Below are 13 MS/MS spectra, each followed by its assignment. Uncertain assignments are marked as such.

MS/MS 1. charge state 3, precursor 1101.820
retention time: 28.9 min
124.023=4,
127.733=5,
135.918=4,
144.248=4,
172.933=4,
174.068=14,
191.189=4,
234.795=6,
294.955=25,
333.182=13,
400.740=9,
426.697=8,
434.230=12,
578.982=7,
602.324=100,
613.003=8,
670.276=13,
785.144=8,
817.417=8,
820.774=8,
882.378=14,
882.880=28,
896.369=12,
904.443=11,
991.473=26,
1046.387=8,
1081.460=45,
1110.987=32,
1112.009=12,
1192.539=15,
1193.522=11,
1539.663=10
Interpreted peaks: y3 at 333.182 | y4 at 434.230 | y6 at 602.324 | b6-NH3 at 670.276 | y8 at 817.417 | b8-NH3 at 896.369 | y9 at 904.443 | y10 at 991.473 | b10-NH3 at 1081.460
Assignment: QEEGKDPEGQPTASTPESEEWSSSQPATGEK
Match confidence: low

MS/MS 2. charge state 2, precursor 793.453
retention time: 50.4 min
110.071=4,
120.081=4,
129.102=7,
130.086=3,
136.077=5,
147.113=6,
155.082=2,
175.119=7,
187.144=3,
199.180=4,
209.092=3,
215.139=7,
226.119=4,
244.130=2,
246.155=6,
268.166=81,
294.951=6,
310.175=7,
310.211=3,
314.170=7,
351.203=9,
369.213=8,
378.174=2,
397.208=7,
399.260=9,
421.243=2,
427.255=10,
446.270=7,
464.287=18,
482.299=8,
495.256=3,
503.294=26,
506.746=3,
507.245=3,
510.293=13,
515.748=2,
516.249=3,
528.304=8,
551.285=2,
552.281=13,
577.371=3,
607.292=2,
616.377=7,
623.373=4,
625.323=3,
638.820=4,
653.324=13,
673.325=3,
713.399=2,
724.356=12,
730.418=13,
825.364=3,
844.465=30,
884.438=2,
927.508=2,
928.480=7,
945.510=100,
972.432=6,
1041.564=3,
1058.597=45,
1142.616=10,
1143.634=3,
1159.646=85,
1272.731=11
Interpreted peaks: y1 at 175.119 | int(TL-CO) at 187.144 | int(TL) at 215.139 | y2 at 246.155 | b3-H2O at 310.175 | a4 at 399.260 | b4 at 427.255 | y4 at 446.270 | y5 at 503.294 | b5-H2O at 510.293 | b5 at 528.304 | y6 at 616.377 | b6-H2O at 623.373 | y7-NH3 at 713.399 | y7 at 730.418 | y8 at 844.465 | y9-H2O at 927.508 | y9-NH3 at 928.480 | y9 at 945.510 | y10-NH3 at 1041.564 | y10 at 1058.597 | y11-NH3 at 1142.616 | y11 at 1159.646
Assignment: (ac)-ATLVTITNNIGSIAR
Match confidence: high
Explained intensity: 59%

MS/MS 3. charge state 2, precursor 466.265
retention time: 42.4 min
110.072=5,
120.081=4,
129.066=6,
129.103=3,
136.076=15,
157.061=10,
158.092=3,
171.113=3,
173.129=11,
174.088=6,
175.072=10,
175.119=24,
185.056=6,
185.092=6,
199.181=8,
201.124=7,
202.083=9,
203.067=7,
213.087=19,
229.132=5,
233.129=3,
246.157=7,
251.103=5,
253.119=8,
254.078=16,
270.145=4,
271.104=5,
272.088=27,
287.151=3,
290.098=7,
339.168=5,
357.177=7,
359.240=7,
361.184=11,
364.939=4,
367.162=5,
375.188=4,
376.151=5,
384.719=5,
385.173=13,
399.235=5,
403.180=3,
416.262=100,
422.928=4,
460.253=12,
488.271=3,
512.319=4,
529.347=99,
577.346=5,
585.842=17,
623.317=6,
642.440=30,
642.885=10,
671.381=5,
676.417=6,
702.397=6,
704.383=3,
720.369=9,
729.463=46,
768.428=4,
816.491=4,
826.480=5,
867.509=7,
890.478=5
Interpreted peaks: y1-NH3 at 158.092 | int(LG) at 171.113 | int(SL-CO) at 173.129 | a2 at 175.072 | y1 at 175.119 | b2-H2O at 185.056 | int(SL) at 201.124 | b2 at 203.067 | y2-NH3 at 229.132 | y2 at 246.157 | b3-H2O at 272.088 | b3 at 290.098 | y3 at 359.240 | a4 at 375.188 | b4-H2O at 385.173 | y4-NH3 at 399.235 | b4 at 403.180 | y4 at 416.262 | y5-NH3 at 512.319 | y5 at 529.347 | y7 at 729.463 | y8 at 816.491
Assignment: N(deam)SSLLGLAR
Match confidence: high
Explained intensity: 56%

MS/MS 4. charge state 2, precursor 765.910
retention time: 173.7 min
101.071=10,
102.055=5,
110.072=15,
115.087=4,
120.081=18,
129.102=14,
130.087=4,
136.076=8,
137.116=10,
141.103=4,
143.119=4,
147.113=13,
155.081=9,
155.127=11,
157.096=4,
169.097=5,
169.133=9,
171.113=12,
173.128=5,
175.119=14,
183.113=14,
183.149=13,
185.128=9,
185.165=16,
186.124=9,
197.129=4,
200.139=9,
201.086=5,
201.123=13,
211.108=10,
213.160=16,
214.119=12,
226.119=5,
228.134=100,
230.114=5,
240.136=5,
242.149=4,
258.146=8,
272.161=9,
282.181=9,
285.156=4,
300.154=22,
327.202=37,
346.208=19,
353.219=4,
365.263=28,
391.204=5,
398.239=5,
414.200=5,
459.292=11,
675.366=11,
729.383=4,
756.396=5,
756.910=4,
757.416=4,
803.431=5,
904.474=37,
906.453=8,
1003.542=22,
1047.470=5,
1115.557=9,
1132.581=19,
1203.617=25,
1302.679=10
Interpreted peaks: imm Q at 101.071 | imm E at 102.055 | y1-H2O at 129.102 | y1-NH3 at 130.087 | int(VA-CO) at 143.119 | y1 at 147.113 | int(VA) at 171.113 | int(VT-CO) at 173.128 | int(VT-H2O) at 183.113 | int(IA) at 185.128 | int(NV-CO) at 186.124 | a2 at 200.139 | int(AE) at 201.086 | int(VT) at 201.123 | b2-NH3 at 211.108 | int(NV) at 214.119 | b2 at 228.134 | int(TQ) at 230.114 | y2-NH3 at 258.146 | int(NVA) at 285.156 | int(VAE) at 300.154 | b3 at 327.202 | y3 at 346.208 | b4 at 398.239 | int(NVAE) at 414.200 | y4 at 459.292 | y6 at 675.366 | y7 at 803.431 | y8 at 904.474 | y9 at 1003.542 | y10-NH3 at 1115.557 | y10 at 1132.581 | y11 at 1203.617 | y12 at 1302.679
Assignment: LNVAEVTQSEIAQK selected as M+1
Match confidence: fairly high
Explained intensity: 66%

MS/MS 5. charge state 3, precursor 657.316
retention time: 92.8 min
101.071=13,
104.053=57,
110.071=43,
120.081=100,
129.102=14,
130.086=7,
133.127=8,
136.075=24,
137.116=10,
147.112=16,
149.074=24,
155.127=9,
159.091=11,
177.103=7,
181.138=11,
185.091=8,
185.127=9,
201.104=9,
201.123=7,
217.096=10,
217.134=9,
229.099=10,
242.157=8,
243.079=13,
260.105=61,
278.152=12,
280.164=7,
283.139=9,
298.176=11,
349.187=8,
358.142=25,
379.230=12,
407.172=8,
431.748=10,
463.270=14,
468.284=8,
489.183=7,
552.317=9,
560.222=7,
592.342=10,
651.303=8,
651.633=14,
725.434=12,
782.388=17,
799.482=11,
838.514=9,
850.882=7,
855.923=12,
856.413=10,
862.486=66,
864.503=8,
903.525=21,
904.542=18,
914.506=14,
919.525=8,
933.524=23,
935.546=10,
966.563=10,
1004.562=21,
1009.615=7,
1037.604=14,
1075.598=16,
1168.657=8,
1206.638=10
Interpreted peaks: imm Q at 101.071 | imm M at 104.053 | imm F at 120.081 | y1-H2O at 129.102 | y1-NH3 at 130.086 | y1 at 147.112 | int(PM-CO) at 201.104 | int(PM) at 229.099 | b2-NH3 at 243.079 | b2 at 260.105 | int(PGPP) at 349.187 | int(PME) at 358.142 | b3 at 407.172 | y9(2+) at 431.748 | int(PMEM) at 489.183 | y6 at 552.317 | int(PMEMA) at 560.222 | y16(2+) at 782.388 | y17(2+) at 855.923 | y9 at 862.486 | y10 at 933.524 | y11 at 1004.562 | y12 at 1075.598 | y13 at 1206.638
Assignment: MQFPMEMAAAPGRPGPPGK
Match confidence: high
Explained intensity: 53%

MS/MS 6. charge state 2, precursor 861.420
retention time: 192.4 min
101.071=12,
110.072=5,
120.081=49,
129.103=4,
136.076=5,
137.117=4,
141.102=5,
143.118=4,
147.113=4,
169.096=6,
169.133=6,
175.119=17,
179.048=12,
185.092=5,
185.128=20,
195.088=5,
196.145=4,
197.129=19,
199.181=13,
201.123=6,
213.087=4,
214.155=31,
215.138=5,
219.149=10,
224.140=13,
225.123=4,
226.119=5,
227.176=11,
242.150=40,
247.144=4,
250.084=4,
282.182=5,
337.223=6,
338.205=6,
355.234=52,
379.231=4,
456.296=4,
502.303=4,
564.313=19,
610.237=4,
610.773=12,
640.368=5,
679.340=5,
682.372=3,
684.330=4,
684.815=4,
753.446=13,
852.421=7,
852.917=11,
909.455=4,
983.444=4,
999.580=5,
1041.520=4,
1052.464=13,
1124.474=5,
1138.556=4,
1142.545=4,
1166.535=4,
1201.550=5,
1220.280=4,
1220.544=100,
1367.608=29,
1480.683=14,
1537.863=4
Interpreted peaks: imm F at 120.081 | y1-H2O at 129.103 | imm Y at 136.076 | y1 at 147.113 | precursor-H2O(2+) at 852.421 | precursor-NH3(2+) at 852.917 | b10 at 1142.545
Assignment: LKLFYGMSSDTAM(ox)NK
Match confidence: low
Other candidates: LKLFYGM(ox)SSDTAMNK, very low

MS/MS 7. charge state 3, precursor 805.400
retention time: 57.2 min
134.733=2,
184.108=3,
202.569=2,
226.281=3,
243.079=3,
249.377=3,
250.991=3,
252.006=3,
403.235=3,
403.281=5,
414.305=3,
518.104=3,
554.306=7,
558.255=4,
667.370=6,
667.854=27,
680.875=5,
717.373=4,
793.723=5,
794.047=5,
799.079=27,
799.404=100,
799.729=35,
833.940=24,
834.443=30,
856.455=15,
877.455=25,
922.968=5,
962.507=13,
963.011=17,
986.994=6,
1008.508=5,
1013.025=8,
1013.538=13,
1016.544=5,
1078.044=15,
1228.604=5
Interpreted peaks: b2-H2O at 243.079 | y5 at 554.306 | y6 at 717.373 | precursor-H2O(3+) at 799.404 | precursor-NH3(3+) at 799.729 | y14(2+) at 833.940 | y14(2+) isotope at 834.443 | y15(2+) at 877.455 | y17(2+) at 962.507 | y17(2+) isotope at 963.011 | y18(2+) at 1013.025 | y10 at 1228.604
Assignment: Q(deam)METGLSPEIVHFNLYPQPGR
Match confidence: medium
Other candidates: QMETGLSPEIVHFNLYPQPGR selected as M+1, very low

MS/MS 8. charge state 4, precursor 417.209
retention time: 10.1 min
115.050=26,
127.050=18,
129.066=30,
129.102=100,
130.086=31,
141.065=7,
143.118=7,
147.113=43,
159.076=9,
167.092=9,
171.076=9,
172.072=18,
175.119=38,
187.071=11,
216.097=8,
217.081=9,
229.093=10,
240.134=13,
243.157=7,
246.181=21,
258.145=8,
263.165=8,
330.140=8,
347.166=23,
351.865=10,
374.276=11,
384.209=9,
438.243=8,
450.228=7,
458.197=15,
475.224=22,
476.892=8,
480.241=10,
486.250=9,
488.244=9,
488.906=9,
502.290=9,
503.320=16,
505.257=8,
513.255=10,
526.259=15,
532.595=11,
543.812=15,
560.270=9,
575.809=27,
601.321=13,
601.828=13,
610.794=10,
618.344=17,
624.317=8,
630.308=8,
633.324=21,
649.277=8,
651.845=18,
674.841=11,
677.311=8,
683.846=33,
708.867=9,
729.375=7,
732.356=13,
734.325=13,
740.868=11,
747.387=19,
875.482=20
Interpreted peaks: int(GG) at 115.050 | b2 at 129.066 | y1-H2O at 129.102 | y1-NH3 at 130.086 | y1 at 147.113 | int(GN) at 172.072 | int(NT) at 216.097 | int(TD) at 217.081 | int(GGN) at 229.093 | int(KE-H2O) at 240.134 | y4-H2O(2+) at 243.157 | y2 at 246.181 | int(KE) at 258.145 | int(GGNT) at 330.140 | y3 at 374.276 | y9(3+) at 384.209 | y7(2+) at 438.243 | y8(2+) at 502.290 | y4 at 503.320 | y13(3+) at 513.255 | y9-CH4SO(2+) at 543.812 | y9(2+) at 575.809 | y5-NH3 at 601.321 | y5 at 618.344 | y10-H2O(2+) at 624.317 | y10(2+) at 633.324 | y11-CH4SO(2+) at 651.845 | y11-H2O(2+) at 674.841 | y11(2+) at 683.846 | y12-CH4SO(2+) at 708.867 | y6-H2O at 729.375 | y12-NH3(2+) at 732.356 | y12(2+) at 740.868 | y6 at 747.387 | y7 at 875.482
Assignment: AGGNTDM(ox)KKEDEKVK
Match confidence: high
Explained intensity: 65%

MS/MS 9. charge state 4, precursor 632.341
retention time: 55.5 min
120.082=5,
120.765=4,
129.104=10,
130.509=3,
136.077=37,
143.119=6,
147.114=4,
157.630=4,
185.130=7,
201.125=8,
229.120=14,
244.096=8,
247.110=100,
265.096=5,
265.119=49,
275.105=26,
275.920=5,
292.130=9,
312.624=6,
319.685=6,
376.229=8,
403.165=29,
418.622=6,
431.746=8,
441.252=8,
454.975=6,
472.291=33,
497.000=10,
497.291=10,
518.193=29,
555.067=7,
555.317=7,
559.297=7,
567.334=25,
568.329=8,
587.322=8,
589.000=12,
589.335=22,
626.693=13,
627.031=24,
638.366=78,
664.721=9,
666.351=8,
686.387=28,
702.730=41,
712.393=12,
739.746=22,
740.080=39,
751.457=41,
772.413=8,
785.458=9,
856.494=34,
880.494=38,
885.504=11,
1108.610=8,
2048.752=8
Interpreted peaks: y1-H2O at 129.104 | imm Y at 136.077 | y1 at 147.114 | int(AL) at 185.130 | int(DL-CO) at 201.125 | int(DL) at 229.120 | int(QD) at 244.096 | a2 at 265.119 | b2-H2O at 275.105 | int(YQ) at 292.130 | y5(2+) at 319.685 | y6(2+) at 376.229 | b3-H2O at 403.165 | y7-H2O(2+) at 431.746 | y8(2+) at 497.291 | b4-H2O at 518.193 | y4 at 567.334 | y15(3+) at 589.000 | y15(3+) isotope at 589.335 | y16(3+) at 626.693 | y16(3+) isotope at 627.031 | y5 at 638.366 | y18(3+) at 702.730 | y12(2+) at 712.393 | y6 at 751.457 | y7 at 880.494 | y9 at 1108.610
Assignment: EYQDLLNVKMALDIEIATYRK
Match confidence: high
Explained intensity: 58%

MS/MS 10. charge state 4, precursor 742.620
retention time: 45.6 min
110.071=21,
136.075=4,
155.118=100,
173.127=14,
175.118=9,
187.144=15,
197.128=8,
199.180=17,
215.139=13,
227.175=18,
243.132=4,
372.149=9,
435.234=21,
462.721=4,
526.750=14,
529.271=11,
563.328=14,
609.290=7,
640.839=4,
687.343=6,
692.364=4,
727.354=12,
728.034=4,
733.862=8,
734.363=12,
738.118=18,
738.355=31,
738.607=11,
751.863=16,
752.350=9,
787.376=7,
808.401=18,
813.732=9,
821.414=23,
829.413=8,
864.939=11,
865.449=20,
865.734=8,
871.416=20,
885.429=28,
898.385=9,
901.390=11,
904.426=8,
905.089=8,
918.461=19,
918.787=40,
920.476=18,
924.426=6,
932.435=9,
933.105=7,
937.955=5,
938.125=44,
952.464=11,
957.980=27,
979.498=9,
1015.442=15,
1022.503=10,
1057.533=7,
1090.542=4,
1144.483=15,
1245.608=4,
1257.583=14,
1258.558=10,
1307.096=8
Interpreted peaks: imm H at 110.071 | imm Y at 136.075 | y1 at 175.118 | y3 at 435.234 | y8(2+) at 529.271 | y4 at 563.328 | y11(2+) at 687.343 | y5 at 692.364 | y17(3+) at 727.354 | precursor-H2O(4+) at 738.118 | precursor-NH3(4+) at 738.355 | precursor-NH3(4+) isotope at 738.607 | y12(2+) at 751.863 | y13(2+) at 808.401 | y6 at 821.414 | y14(2+) at 864.939 | y14(2+) isotope at 865.449 | y21(3+) at 871.416 | y22(3+) at 904.426 | y7 at 920.476 | y23(3+) at 938.125 | y15(2+) at 957.980 | y8 at 1057.533 | y17(2+) at 1090.542 | y10 at 1245.608 | b22-NH3(2+) at 1307.096
Assignment: (ac)-LTVSESEHQWLLEQTSHVEEKPYR
Match confidence: high
Explained intensity: 43%

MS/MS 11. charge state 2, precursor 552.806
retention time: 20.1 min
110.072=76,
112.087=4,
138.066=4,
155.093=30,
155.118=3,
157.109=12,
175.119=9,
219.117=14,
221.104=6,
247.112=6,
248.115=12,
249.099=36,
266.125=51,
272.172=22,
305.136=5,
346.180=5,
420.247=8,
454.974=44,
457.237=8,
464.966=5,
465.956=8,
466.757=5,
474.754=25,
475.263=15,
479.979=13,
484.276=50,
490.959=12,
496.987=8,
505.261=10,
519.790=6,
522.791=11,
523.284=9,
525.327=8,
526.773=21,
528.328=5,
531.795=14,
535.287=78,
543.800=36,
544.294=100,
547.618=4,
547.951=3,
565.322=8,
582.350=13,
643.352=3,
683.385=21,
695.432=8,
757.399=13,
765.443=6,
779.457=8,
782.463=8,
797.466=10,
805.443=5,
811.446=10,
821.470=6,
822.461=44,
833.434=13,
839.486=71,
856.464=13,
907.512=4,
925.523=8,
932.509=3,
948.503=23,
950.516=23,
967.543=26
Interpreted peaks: imm H at 110.072 | imm R-NH3 at 112.087 | y1-H2O at 157.109 | y1 at 175.119 | b2-H2O at 248.115 | b2-NH3 at 249.099 | b2 at 266.125 | y2 at 272.172 | b3-H2O at 305.136 | y8(2+) at 420.247 | b9-NH3(2+) at 457.237 | y9(2+) at 484.276 | y4 at 525.327 | precursor-H2O(2+) at 543.800 | precursor-NH3(2+) at 544.294 | y5-NH3 at 565.322 | y5 at 582.350 | y6 at 695.432 | y7-NH3 at 765.443 | y7 at 782.463 | a8 at 805.443 | y8-H2O at 821.470 | y8-NH3 at 822.461 | b8 at 833.434 | y8 at 839.486 | y9-NH3 at 950.516 | y9 at 967.543
Assignment: HQGSLGPRPR
Match confidence: high
Explained intensity: 58%

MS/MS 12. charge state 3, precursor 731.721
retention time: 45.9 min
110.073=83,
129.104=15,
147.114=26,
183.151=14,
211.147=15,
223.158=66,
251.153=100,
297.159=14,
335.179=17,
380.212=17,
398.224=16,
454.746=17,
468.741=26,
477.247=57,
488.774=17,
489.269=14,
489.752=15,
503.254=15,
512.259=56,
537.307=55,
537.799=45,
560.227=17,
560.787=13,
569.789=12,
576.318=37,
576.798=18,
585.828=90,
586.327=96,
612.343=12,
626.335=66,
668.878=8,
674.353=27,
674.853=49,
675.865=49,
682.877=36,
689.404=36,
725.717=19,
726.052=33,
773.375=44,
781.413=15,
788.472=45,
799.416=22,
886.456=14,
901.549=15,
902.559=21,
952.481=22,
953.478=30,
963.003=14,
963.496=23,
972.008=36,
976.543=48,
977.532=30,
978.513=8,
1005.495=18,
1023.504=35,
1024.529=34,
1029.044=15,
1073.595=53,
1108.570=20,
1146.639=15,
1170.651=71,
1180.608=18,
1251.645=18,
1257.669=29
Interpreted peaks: imm H at 110.073 | y1-H2O at 129.104 | y1 at 147.114 | int(PL-CO) at 183.151 | int(PL) at 211.147 | a2 at 223.158 | b2 at 251.153 | y3 at 335.179 | b3-H2O at 380.212 | b3 at 398.224 | b8(2+) at 468.741 | y9(2+) at 488.774 | b9-H2O(2+) at 503.254 | b9(2+) at 512.259 | y10(2+) at 537.307 | b10(2+) at 560.787 | y11(2+) at 585.828 | y11(2+) isotope at 586.327 | precursor-H2O(3+) at 725.717 | precursor-NH3(3+) at 726.052 | b7-H2O at 781.413 | b7 at 799.416 | y18-H2O(2+) at 963.003 | y18-NH3(2+) at 963.496 | y18(2+) at 972.008 | y9 at 976.543 | b9-H2O at 1005.495 | b9 at 1023.504 | y10 at 1073.595 | y11 at 1170.651 | y12 at 1257.669
Assignment: HLFVSQSHSPPPLGFQVGMK
Match confidence: fairly high
Explained intensity: 57%

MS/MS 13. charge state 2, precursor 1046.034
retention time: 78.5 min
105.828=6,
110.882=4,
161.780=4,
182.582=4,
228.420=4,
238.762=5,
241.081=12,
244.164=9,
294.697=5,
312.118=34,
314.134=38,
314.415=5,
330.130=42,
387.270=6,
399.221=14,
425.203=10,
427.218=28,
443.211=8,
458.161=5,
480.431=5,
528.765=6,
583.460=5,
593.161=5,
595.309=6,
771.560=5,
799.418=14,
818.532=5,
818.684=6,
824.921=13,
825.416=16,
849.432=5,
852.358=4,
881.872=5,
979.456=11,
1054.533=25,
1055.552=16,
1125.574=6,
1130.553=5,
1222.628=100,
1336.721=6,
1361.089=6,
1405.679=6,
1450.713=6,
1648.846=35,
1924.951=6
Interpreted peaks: b2-H2O at 241.081 | y2 at 244.164 | b3-H2O at 312.118 | int(PTD) at 314.134 | b3 at 330.130 | b4-H2O at 425.203 | int(LPTD) at 427.218 | b4 at 443.211 | int(PTDLPA) at 595.309 | y7 at 799.418 | y16(2+) at 824.921 | y16(2+) isotope at 825.416 | y10 at 1054.533 | y11 at 1125.574 | y12 at 1222.628 | y16 at 1648.846
Assignment: (ac)-SEALPTDLPAPSAPDLTEPK
Match confidence: fairly high
Explained intensity: 69%

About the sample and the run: Species of origin: Homo sapiens. The proteins underwent trypsin digestion. Spectra were acquired by HCD fragmentation.